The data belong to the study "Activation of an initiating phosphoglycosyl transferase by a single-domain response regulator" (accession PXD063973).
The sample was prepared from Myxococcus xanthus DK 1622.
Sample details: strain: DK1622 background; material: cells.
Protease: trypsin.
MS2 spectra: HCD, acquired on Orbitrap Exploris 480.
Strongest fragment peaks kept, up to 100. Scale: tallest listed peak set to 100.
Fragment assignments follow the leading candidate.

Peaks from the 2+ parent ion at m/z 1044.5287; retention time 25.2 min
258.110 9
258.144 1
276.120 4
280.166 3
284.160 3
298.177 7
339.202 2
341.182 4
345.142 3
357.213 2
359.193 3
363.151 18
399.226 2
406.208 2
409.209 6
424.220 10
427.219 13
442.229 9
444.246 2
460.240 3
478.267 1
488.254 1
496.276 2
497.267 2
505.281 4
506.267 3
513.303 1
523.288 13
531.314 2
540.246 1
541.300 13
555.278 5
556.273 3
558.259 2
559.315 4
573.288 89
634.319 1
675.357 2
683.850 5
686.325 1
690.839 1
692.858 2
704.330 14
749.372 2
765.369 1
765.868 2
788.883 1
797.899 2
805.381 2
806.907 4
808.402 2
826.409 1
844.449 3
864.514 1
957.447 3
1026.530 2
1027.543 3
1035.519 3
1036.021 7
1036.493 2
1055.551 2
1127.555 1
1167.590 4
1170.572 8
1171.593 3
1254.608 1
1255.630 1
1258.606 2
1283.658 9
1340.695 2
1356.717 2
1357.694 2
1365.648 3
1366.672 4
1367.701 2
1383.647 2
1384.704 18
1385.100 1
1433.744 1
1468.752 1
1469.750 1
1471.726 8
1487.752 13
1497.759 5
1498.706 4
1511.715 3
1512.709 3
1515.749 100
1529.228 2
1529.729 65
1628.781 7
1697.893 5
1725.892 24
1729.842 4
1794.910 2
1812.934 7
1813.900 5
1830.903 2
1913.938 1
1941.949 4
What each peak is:
276.120	y2+ +EQ
363.151	y3+ +S
573.288	y5+ +PI
704.330	y6+ +M
805.381	y7+ +T
1529.729	y13+
765.369	y13++
1628.781	y14+ +V
1729.842	y15+ +T
1830.903	y16+ +T
258.144	b3+ +GTV
359.193	b4+ +T
460.240	b5+ +T
559.315	b6+ +V
1055.551	b10+
1170.572	b11+ +D
1283.658	b12+ +L
1384.704	b13+ +T
692.858	b13++
1515.749	b14+ +M
806.907	b15++ +P
1725.892	b16+ +I
1812.934	b17+ +S
1941.949	b18+ +E
258.110	y2-H2O+
345.142	y3-H2O+
555.278	y5-H2O+
686.325	y6-H2O+
1511.715	y13-H2O+
1512.709	y13-NH3+
341.182	b4-H2O+
442.229	b5-H2O+
541.300	b6-H2O+
1367.701	b13-NH3+
683.850	b13-H2O++
1497.759	b14-H2O+
1498.706	b14-NH3+
749.372	b14-H2O++
797.899	b15-H2O++
1794.910	b17-H2O+
531.314	a6+
1356.717	a13+
1487.752	a14+
1697.893	a16+
1035.519	prec-H2O++
1036.021	prec-NH3++
280.166	internal TVP-H2O
298.177	internal TVP
399.226	internal TTVP
427.219	internal PISE
765.868	y13++ 13C
Ranked matches:
  GTVTTVPNREDLTMPISEQ (prob. 90%)
Molecular formula: C87H146N24O33S
Mass error: +10.7 ppm
Explained intensity: 80%
Cleavages seen: 13 of 18
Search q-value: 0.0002
Source protein: Small ribosomal subunit protein uS4A (rpsD1, Q1D749)
Observed mass: 2087.043 Da
Specificity: one end was not made by the enzyme
Stretches of unproven order: G1-V3, P7-E10